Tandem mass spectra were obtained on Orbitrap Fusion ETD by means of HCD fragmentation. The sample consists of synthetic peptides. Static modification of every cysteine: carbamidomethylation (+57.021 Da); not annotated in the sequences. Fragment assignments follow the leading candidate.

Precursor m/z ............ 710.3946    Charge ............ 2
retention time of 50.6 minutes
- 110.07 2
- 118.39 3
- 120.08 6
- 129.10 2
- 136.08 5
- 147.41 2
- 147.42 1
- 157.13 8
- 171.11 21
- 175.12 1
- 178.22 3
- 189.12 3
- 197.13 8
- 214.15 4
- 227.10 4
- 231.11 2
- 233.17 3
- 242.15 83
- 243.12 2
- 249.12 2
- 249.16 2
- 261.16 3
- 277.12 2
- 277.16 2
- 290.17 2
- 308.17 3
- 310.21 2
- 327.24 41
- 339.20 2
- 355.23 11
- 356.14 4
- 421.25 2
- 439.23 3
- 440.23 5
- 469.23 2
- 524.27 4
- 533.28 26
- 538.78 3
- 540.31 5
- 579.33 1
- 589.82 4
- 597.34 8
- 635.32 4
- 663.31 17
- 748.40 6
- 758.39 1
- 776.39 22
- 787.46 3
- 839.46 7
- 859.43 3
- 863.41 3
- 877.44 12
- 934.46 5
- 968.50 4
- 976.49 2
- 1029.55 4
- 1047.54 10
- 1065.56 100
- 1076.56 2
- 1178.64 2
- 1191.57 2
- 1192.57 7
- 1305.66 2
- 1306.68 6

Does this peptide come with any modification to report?
None.

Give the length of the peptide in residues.
The peptide has 14 residues.

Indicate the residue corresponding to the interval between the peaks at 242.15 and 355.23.
The peaks are 113.08 apart, matching leucine or isoleucine (L/I) with residue mass 113.08.

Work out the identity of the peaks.
y10	1065.56
b3	242.15
a4	327.24
y10^2+	533.28
b2	171.11
internal-PEEIGH	663.31
b4	355.23
y10-H2O	1047.54
y8	839.46
y5	540.31
y11^2+	589.82
internal-PE	227.10
y9	968.50
internal-PEE	356.14
y10-H2O^2+	524.27
a3	214.15
internal-IGH	308.17
y2	189.12
internal-IGHL	421.25
H immonium	110.07
y11	1178.64
internal-IPEE	469.23
internal-GAIP	339.20
y3	290.17
y6-H2O	579.33

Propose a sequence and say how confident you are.
IGAIPEEIGHLTGL
Conf.: 99%
Lower-ranked matches: none

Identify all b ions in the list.
b2, b3 and b4.

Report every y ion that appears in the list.
y2, y3, y5, y8, y9, y10 and y11.

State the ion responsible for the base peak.
The peak at m/z 1065.56 belongs to y10, i.e. the last 10 residues (PEEIGHLTGL), charge 1+.

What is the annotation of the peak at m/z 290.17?
The ion y3 gives the peak at m/z 290.17; it corresponds to the last 3 residues (TGL), charge 1+.